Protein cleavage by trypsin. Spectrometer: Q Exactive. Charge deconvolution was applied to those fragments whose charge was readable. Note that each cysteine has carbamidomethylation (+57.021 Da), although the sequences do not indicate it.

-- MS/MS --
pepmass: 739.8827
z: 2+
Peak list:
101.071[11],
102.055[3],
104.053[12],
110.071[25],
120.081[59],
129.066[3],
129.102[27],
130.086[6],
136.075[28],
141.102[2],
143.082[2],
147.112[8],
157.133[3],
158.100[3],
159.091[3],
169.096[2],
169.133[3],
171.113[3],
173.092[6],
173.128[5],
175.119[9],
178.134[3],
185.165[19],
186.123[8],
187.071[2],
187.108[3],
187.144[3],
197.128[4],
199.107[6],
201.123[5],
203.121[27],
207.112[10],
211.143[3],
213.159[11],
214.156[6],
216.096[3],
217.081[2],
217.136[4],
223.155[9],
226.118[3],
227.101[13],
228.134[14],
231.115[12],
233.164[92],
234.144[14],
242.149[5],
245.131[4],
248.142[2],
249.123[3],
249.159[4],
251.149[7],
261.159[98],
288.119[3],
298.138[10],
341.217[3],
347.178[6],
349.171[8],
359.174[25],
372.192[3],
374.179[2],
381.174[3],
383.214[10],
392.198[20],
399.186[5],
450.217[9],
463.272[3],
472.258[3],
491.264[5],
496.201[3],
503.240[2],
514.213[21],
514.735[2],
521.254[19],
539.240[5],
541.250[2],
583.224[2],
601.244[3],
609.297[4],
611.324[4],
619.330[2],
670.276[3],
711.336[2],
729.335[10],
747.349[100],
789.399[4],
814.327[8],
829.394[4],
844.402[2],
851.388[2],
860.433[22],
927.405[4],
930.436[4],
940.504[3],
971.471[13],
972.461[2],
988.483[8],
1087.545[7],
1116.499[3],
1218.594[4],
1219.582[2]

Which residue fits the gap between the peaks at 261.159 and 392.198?
Subtraction gives 131.039, which matches the residue mass of methionine (M) (131.040).

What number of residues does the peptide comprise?
It has 13 residues.

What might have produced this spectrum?
FIMVQIPEATDSK (0.99)

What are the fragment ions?
y(1) = 147.112; y(2) = 234.144; y(3) = 349.171; y(4) = 450.217; y(5) = 521.254; y(7) = 747.349; y(7) 2+ = 374.179; y(8) = 860.433; y(9) = 988.483; y(11) = 1218.594; b(2) = 261.159; b(3) = 392.198; b(4) = 491.264; b(5) = 619.330; y(1)-H2O = 129.102; y(1)-NH3 = 130.086; y(5)-H2O = 503.240; y(7)-H2O = 729.335; y(9)-NH3 = 971.471; a(2) = 233.164; a(4) = 463.272; AT internal = 173.092; PE-CO internal = 199.107; MV-CO internal = 203.121; IP internal = 211.143; QI-CO internal = 214.156; TD internal = 217.081; IM-CO internal = 217.136; PE internal = 227.101; VQ internal = 228.134; MV internal = 231.115; QI internal = 242.149; IM internal = 245.131; ATD internal = 288.119; PEA internal = 298.138; VQI internal = 341.217; MVQ internal = 359.174; PEAT internal = 399.186; IMVQ internal = 472.258; PEATD internal = 514.213; PEATDS internal = 601.244; Q immonium = 101.071; E immonium = 102.055; M immonium = 104.053; F immonium = 120.081